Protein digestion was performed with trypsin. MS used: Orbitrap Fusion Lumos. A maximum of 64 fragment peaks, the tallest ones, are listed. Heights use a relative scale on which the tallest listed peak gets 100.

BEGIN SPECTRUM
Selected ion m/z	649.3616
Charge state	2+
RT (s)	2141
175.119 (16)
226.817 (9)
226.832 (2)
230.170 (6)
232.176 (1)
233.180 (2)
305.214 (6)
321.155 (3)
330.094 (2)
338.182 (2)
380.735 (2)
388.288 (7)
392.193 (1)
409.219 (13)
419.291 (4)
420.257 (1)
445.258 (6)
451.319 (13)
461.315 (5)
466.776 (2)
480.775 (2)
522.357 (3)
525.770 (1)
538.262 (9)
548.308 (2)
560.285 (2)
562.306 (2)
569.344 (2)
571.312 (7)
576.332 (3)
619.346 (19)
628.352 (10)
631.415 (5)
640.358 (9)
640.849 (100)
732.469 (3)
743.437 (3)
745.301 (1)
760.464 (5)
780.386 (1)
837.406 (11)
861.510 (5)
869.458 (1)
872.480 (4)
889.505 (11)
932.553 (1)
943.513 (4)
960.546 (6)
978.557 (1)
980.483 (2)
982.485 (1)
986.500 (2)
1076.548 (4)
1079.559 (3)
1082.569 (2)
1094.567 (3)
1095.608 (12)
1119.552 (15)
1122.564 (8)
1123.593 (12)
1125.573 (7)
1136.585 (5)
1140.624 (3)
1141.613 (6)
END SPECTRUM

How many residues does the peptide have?
The peptide has 8 residues.

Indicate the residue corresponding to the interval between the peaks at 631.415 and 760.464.
The residue mass of glutamate (E) is 129.043, which matches the gap of 129.049.

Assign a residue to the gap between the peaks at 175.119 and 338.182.
The match is tyrosine (Y): gap 163.063, residue mass 163.063.

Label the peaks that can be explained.
175.119 y1 +R; 338.182 y2 +Y; 409.219 y3 +A; 538.262 y4 +E; 780.386 y6 +IE; 837.406 y7 +G; 461.315 b1 +(+304.21)-R; 631.415 b3 +GI; 760.464 b4 +E; 380.735 b4^2+; 889.505 b5 +E; 445.258 b5^2+; 960.546 b6 +A; 480.775 b6^2+; 562.306 b7^2+ +Y; 321.155 y2-NH3; 392.193 y3-NH3; 743.437 b4-NH3; 872.480 b5-NH3; 943.513 b6-NH3; 732.469 a4; 861.510 a5; 932.553 a6; 640.358 precursor-H2O^2+; 640.849 precursor-NH3^2+; 305.214 whole tag

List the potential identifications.
(+304.21)-RGIEEAYR - secure

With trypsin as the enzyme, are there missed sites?
1 missed: after R1.